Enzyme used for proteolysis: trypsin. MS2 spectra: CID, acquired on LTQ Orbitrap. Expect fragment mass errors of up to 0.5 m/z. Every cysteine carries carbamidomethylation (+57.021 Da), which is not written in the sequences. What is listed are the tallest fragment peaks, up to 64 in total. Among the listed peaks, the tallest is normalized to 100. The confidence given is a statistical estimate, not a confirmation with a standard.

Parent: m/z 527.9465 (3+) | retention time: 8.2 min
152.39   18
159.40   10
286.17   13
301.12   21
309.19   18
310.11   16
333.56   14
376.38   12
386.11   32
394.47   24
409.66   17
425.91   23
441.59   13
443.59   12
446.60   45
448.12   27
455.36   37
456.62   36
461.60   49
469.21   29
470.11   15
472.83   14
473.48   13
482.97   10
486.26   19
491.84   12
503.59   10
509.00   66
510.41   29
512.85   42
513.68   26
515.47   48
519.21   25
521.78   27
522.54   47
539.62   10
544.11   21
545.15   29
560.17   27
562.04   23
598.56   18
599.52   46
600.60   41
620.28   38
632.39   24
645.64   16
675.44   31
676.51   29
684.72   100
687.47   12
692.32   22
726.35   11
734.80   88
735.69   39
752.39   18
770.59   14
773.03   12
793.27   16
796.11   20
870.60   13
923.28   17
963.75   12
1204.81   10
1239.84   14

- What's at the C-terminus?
  K, that is, lysine.

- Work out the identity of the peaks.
  y5 = 560.17 | y7(2+) +QV = 394.47 | y11(2+) = 620.28 | y12(2+) +K = 684.72 | y12(3+) = 456.62 | y13(2+) +T = 734.80 | b8 = 923.28 | y3-NH3 = 301.12

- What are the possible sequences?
  #1 ITKSSYDQVNKNGK (98%)

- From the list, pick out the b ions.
  b8.

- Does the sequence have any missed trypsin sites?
  The enzyme failed to cut after K3 and K11, giving a count of 2.

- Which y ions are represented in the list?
  y5, y7, y11, y12 and y13.

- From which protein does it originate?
  Lipoprotein, FMN-binding protein (lp_1070, F9UMN8), residues 89 to 102.